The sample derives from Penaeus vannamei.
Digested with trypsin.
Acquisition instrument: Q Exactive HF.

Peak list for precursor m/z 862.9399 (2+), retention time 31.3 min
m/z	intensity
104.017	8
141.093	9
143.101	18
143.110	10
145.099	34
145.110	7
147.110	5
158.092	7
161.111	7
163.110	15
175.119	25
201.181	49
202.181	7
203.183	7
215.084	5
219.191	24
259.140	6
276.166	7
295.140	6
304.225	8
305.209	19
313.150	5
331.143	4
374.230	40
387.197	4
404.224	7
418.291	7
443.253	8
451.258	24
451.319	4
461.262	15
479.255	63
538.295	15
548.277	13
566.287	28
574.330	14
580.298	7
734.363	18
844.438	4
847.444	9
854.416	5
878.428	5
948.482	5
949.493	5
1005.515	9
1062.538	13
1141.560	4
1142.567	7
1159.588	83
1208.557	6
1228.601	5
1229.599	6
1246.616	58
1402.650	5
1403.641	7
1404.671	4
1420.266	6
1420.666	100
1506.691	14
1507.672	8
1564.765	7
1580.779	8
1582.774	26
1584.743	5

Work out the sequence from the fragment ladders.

Precursor m/z = 862.9399, charge = 2+, neutral mass = 1723.865 Da.

Start at 19.018 (water plus a proton) and follow the y series from the C-terminus:
y1 175.119: +156.101 = R
y2 276.166: +101.047 = T
y3 404.224: +128.058 = Q
y5 574.330: +170.106 = a gap that may be A + V, or G + L/I (this step gives no order)
y6 734.363: +160.033 = C(+57.02)
y7 847.444: +113.081 = L/I
y8 948.482: +101.038 = T
y9 1005.515: +57.033 = G
y10 1062.538: +57.023 = G
y11 1159.588: +97.050 = P
y12 1246.616: +87.028 = S
Last y -> MH+ (whole peptide): 478.26 = a mass that would fit S + S, after taking off the terminal +304.21

We read the b series from the N-terminus, starting from a proton (1.007):
b? 479.255: +478.248 = an unassigned stretch
b? 566.287: +87.032 = S
b? 878.428: +312.141 = an unassigned stretch
b? 1208.557: +330.129 = an unassigned stretch

Across the two ladders, b 1208.557 to the complement of y 574.330: 57.01 = G
Across the two ladders, b 1208.557 to the complement of y 404.224: 113.10 = L/I

Partial sequence: <478.248>SPGGTLC(+57.02)GLQTR. Read L as L or I.

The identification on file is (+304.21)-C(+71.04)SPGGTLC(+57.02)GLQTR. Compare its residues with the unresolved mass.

- (+304.21)-C(+71.04): calculated 478.252, observed 478.248
The whole peptide comes to 1723.865 Da, against 1723.865 measured.

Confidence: 0.90
Assigned peaks: 1159.588 y11+ | 479.255 b1+ | 1246.616 y12+ | 566.287 b2+ | 175.119 y1+ | 451.258 a1+ | 734.363 y6+ | 538.295 a2+ | 574.330 y5+ | 1062.538 y10+ | 548.277 b2-H2O+ | 1005.515 y9+ | 847.444 y7+ | 404.224 y3+ | 158.092 y1-NH3+ | 276.166 y2+ | 580.298 y11++ | 1142.567 y11-NH3+ | 259.140 y2-NH3+ | 1229.599 y12-NH3+ | 1208.557 b9+ | 878.428 b6+ | 949.493 y8+ iso1 | 1228.601 y12-H2O+ | 948.482 y8+ | 854.416 precursor-NH3++ | 313.150 internal PGGT | 331.143 internal LC(+57.02)G | 1141.560 y11-H2O+ | 387.197 y3-NH3+